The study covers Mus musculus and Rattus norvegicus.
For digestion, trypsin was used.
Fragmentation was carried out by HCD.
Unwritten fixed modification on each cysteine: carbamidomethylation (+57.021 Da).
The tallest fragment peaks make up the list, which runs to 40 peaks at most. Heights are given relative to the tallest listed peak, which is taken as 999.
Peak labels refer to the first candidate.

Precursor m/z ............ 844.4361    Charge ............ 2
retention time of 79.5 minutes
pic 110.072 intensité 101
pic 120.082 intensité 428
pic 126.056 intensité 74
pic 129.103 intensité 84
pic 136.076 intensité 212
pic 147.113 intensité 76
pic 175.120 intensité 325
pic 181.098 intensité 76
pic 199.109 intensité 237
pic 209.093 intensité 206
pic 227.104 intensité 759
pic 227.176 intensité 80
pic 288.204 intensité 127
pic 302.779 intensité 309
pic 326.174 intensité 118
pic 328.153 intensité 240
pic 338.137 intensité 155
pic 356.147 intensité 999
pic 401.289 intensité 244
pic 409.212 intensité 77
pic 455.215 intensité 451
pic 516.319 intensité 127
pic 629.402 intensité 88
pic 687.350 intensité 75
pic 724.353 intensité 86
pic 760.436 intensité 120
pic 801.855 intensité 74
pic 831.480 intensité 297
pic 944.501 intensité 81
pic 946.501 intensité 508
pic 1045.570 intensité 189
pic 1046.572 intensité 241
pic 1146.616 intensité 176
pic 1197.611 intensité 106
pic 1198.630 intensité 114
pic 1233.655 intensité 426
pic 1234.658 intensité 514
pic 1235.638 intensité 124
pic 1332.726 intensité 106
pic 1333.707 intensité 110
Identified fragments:
mz,ion
175.120,y1
199.109,a2
209.093,b2-18
227.104,b2
227.176,internal LI
288.204,y2
326.174,internal PEV
328.153,a3
338.137,b3-18
356.147,b3
401.289,y3
455.215,b4
516.319,y4
629.402,y5
724.353,b7-18
760.436,y6
831.480,y7
946.501,y8
1045.570,y9
1046.572,y9 13C
1146.616,y10
1233.655,y11
1234.658,y11 13C
1332.726,y12
Putative peptide: (fo)-TPEVSTVDAMLDLIR (probable)
Mods: formylation on the N-terminus | Calculated mass: 1686.8498 Da | Matched intensity: 76% | Bonds covered: 13 of 14 | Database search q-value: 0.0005 | From protein: Excitatory amino acid transporter 3 (Slc1a1, P51907) | Location: 133-147 | Protein's organism: Rattus norvegicus